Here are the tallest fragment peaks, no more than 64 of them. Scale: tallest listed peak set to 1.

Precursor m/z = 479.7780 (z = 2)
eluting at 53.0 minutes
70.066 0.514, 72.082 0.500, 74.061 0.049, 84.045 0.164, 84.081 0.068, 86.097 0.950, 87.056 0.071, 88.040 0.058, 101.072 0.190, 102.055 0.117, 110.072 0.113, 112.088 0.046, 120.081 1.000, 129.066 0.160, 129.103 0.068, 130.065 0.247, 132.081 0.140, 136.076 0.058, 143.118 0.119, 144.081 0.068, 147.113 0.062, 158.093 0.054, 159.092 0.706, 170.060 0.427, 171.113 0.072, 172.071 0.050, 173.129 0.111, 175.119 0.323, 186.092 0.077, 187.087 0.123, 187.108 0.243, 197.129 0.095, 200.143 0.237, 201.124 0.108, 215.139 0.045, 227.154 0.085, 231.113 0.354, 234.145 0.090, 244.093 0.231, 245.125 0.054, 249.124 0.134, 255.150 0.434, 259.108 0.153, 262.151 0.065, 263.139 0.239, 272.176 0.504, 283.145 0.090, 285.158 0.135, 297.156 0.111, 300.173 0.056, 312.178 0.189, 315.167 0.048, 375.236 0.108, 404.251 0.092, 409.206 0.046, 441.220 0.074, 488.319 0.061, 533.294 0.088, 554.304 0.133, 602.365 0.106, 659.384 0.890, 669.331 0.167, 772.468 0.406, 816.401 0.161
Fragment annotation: y1 +R at 175.12, y2 +S at 262.15, y3 +L at 375.24, y4 +L at 488.32, y5 +N at 602.37, y6 +G at 659.38, y7 +L at 772.47, b2 +WL at 300.17, y1-17 at 158.09, y2-17 at 245.13, a2 at 272.18, int. LGN at 285.16, imm L/I at 86.10, imm N at 87.06, imm R-17 at 112.09, imm W at 159.09
Suggested sequence: WLGNLLSR - very strong, 99%
Molecular formula: C44H71N13O11; Precursor neutral mass: 957.541 Da; Residues the ladder does not order: none
Likely also present: EFGADVFDLEHR (3+, m/z 478.89): y2 at 312.18, y3 at 441.22, y4 at 554.30, y5 at 669.33, y6 at 816.40

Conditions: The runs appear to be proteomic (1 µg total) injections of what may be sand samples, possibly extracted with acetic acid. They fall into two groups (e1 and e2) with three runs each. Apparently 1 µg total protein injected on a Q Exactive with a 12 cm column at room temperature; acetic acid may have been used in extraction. The proteins were cleaved with trypsin. Fragmentation technique: HCD.